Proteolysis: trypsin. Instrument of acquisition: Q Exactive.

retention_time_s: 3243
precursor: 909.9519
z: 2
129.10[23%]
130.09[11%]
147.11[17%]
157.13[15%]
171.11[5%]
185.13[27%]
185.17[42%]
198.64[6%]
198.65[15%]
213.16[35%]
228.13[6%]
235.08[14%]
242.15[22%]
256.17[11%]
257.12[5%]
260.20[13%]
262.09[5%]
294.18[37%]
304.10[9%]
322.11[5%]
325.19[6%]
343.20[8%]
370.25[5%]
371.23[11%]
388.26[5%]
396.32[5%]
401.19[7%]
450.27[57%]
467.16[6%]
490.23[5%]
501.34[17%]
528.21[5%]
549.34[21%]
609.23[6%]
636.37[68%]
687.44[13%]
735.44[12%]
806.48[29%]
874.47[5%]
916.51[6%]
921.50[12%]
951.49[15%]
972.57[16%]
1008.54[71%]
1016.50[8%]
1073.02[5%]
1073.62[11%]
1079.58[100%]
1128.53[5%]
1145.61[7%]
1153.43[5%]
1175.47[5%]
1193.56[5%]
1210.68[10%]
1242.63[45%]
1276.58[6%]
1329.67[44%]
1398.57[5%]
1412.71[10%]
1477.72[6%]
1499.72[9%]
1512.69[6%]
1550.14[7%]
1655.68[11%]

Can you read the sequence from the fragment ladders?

The precursor at m/z 909.9519 with charge 2+ has a neutral mass of 1817.889 Da.

y ions, from the C-terminus, starting at water plus a proton (19.018):
y1 147.11: +128.09 = K
y2 294.18: +147.07 = F
y? 450.27: +156.09 = a gap that could be R, or G + V
y? 549.34: +99.07 = V
y? 636.37: +87.03 = S
y? 735.44: +99.07 = V
y? 806.48: +71.04 = A
y? 921.50: +115.02 = D
y? 1008.54: +87.04 = S
y? 1079.58: +71.04 = A
y? 1242.63: +163.05 = Y
y? 1329.67: +87.04 = S
Step from the last y ion to MH+: 489.23 = an unassigned stretch

The b ladder begins at 1.007 (a proton) and is read from the N-terminus:
b2 185.13: +184.12 = a gap that could be A + L/I
b3 256.17: +71.04 = A
b4 343.20: +87.03 = S
b5 490.23: +147.03 = M(+15.99)

Together the steps give [gap 184.12]ASM[Oxidation]SYASDAVSV[gap 156.09]FK, with each open stretch written as its mass.

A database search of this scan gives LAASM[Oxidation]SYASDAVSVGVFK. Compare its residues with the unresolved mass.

- LA: calculated 184.121, observed 184.12
- GV: calculated 156.090, observed 156.09
Peptide mass: 1817.887 Da (calculated).

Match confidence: firm, 99%
Assigned peaks: 1079.58 -> y11, 1008.54 -> y10, 636.37 -> y6, 450.27 -> y4, 1242.63 -> y12, 1329.67 -> y13, 294.18 -> y2, 806.48 -> y8, 185.13 -> b2, 129.10 -> y1-18, 549.34 -> y5, 147.11 -> y1, 157.13 -> a2, 235.08 -> int. SM[Oxidation], 735.44 -> y7, 921.50 -> y9, 130.09 -> y1-17, 256.17 -> b3, 1412.71 -> y14-64, 304.10 -> int. SM[Oxidation]S-18, 343.20 -> b4, 325.19 -> b4-18, 171.11 -> int. AV, 490.23 -> b5, 322.11 -> int. SM[Oxidation]S